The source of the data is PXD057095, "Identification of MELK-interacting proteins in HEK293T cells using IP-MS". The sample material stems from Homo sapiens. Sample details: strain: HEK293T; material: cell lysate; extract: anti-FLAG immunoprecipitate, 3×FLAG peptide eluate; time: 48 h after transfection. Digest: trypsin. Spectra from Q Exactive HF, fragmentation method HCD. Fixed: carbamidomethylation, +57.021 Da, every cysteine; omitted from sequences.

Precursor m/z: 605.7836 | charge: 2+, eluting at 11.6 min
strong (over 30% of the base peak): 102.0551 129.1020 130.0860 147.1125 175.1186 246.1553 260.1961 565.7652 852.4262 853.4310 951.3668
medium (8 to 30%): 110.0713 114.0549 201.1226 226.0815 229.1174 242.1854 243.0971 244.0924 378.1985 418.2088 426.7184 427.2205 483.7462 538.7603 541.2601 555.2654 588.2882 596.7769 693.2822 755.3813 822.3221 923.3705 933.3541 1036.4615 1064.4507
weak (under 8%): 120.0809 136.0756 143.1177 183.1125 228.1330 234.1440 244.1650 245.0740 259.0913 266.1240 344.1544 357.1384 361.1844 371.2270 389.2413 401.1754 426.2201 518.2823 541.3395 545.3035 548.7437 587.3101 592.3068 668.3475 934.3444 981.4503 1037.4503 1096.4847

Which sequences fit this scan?
* EDRYEEEIK (0.99)

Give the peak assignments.
102.0551 a1, 129.1020 y1-H2O, 130.0860 y1-NH3, 136.0756 Imm-Y, 147.1125 y1, 242.1854 y2-H2O, 245.0740 b2, 259.0913 EE internal, 260.1961 y2, 371.2270 y3-H2O, 389.2413 y3, 401.1754 b3, 483.7462 y7++, 518.2823 y4, 541.2601 y8++, 596.7769 precursor-H2O++, 693.2822 b5, 822.3221 b6, 923.3705 a7, 933.3541 b7-H2O, 934.3444 b7-NH3, 951.3668 b7, 1036.4615 a8, 1064.4507 b8